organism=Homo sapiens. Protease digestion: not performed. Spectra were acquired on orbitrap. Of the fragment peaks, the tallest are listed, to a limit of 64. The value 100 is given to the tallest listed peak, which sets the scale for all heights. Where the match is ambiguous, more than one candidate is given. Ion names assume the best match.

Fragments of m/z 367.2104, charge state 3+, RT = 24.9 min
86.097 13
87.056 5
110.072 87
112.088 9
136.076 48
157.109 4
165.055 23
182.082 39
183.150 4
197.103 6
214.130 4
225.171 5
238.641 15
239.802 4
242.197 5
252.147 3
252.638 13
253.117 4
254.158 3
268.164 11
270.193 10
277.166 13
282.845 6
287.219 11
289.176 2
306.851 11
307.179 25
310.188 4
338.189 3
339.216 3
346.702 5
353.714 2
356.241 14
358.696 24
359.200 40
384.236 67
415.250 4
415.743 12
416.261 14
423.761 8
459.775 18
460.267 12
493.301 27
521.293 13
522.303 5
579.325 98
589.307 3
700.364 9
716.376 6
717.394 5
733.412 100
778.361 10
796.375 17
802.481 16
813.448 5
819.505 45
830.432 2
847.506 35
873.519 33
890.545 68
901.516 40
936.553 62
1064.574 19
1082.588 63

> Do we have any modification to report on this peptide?
No reportable modification.

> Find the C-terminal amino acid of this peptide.
Tyrosine, i.e. Y.

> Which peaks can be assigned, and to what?
| m/z | ion |
|---|---|
| 182.08 | y1 +Y |
| 253.12 | y2 +A |
| 522.30 | y4 +RI |
| 579.33 | y5 +G |
| 716.38 | y6 +H |
| 358.70 | y6++ |
| 830.43 | y7 +N |
| 270.19 | b2 +RI |
| 384.24 | b3 +N |
| 521.29 | b4 +H |
| 847.51 | b7 +GRI |
| 459.78 | b8++ +A |
| 252.15 | b4-H2O++ |
| 252.64 | b4-NH3++ |
| 717.39 | b6-NH3 |
| 359.20 | b6-NH3++ |
| 415.25 | b7-H2O++ |
| 415.74 | b7-NH3++ |
| 901.52 | b8-NH3 |
| 242.20 | a2 |
| 356.24 | a3 |
| 493.30 | a4 |
| 819.51 | a7 |
| 214.13 | int GR |
| 86.10 | Imm-L/I |
| 87.06 | Imm-N |
| 110.07 | Imm-H |
| 112.09 | Imm-R-NH3 |
| 136.08 | Imm-Y |

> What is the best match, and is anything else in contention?
RINHGRIAY
Est. probability: 99%